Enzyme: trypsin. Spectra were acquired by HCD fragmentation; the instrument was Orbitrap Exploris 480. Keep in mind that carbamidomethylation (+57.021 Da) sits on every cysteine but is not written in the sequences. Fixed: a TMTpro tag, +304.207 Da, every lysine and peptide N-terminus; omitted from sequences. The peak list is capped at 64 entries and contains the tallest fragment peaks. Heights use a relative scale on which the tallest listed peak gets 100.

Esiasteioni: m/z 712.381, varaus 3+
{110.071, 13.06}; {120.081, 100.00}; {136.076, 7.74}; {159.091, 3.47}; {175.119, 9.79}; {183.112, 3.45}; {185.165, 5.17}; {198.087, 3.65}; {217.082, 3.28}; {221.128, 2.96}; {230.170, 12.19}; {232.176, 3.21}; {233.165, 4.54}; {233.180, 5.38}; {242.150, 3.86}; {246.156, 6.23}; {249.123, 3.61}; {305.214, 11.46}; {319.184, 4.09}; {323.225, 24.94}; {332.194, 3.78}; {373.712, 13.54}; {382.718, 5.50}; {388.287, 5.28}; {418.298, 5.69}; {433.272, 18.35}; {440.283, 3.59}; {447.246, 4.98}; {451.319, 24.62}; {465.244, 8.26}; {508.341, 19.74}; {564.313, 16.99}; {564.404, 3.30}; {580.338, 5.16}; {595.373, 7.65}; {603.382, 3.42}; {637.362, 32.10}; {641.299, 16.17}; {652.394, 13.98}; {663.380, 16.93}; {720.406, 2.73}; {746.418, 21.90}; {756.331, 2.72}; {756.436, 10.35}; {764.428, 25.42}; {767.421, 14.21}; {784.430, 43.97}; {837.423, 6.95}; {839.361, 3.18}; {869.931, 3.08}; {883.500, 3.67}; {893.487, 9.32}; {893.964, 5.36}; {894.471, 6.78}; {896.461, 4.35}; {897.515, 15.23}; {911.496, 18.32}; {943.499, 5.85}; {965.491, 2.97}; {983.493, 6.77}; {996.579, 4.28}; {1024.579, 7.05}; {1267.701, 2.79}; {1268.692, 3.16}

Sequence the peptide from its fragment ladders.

A precursor at m/z 712.381 with charge 3+ means a neutral mass of 2134.121 Da.

We read the y series from the C-terminus, starting from water plus a proton (19.018):
y1 451.319: +432.301 = K(+304.21)
y2 508.341: +57.022 = G
y3 595.373: +87.032 = S
y4 652.394: +57.021 = G
y5 767.421: +115.027 = D
y6 896.461: +129.040 = E
y7 983.493: +87.032 = S
Gap between the last y ion and the whole peptide (MH+): 1151.64 = residues left unassigned

b ions read from the N-terminal end; the starting point is a proton (1.007):
b1 465.244: +464.237 = C(+57.02) with the terminal +304.21
b2 564.313: +99.069 = V
b3 663.380: +99.067 = V
b4 764.428: +101.048 = T
b5 911.496: +147.068 = F
b6 1024.579: +113.083 = L/I

Given the precursor mass, the b ion at 1024.579 and the y ion at 983.493 break bonds that are 128.06 apart: Q

Peptide matched to the spectrum: CVVTFLQSEDGSGK, computed mass 2134.123 Da. The ladders do not distinguish L from I.

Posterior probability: 99%
Peaks accounted for:
120.081,immonium F
217.082,internal-SE
221.128,internal-TF-CO
242.150,internal-LQ
249.123,internal-TF
305.214,whole tag
451.319,y1
465.244,b1
508.341,y2
564.313,b2
595.373,y3
652.394,y4
663.380,b3
746.418,b4-H2O
764.428,b4
767.421,y5
883.500,a5
893.487,b5-H2O
896.461,y6
911.496,b5
965.491,y7-H2O
983.493,y7
996.579,a6
1024.579,b6